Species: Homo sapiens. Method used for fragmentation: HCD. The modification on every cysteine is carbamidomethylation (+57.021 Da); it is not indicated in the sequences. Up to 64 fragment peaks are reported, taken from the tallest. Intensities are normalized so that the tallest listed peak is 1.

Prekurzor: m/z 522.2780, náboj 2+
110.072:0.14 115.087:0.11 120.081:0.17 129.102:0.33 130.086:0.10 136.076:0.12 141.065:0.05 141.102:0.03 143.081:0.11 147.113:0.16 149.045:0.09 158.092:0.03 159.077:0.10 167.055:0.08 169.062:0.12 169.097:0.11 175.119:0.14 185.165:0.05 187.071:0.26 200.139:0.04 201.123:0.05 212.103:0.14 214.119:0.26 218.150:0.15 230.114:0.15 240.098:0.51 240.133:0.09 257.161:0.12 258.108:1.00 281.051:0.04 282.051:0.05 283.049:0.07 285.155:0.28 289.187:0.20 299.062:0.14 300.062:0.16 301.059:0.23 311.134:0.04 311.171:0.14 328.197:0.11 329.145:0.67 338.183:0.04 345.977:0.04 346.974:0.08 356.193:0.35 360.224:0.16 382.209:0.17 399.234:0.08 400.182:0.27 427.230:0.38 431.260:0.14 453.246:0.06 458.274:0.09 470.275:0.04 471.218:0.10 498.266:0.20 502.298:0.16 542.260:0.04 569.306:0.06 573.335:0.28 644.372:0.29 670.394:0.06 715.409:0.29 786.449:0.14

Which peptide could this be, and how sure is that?
1. AEGAAAAAAAAAK (98%)

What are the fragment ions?
258.108 = b3, 329.145 = b4, 240.098 = b3-18, 129.102 = y1-18, 644.372 = y8, 715.409 = y9, 285.155 = AAAA internal, 573.335 = y7, 400.182 = b5, 214.119 = AAA internal, 187.071 = EG internal, 289.187 = y3, 147.113 = y1, 360.224 = y4, 502.298 = y6, 218.150 = y2, 230.114 = a3, 786.449 = y10, 431.260 = y5, 169.062 = EG-18 internal, 143.081 = AA internal, 115.087 = AA-28 internal, 159.077 = EG-28 internal, 471.218 = b6, 130.086 = y1-17, 201.123 = y2-17, 200.139 = y2-18, 542.260 = b7, 311.134 = b4-18

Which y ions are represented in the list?
y1, y2, y3, y4, y5, y6, y7, y8, y9 and y10.

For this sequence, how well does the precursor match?
From the calculated m/z, 522.2776, an error of +0.7 ppm follows.

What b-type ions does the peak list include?
b3, b4, b5, b6 and b7.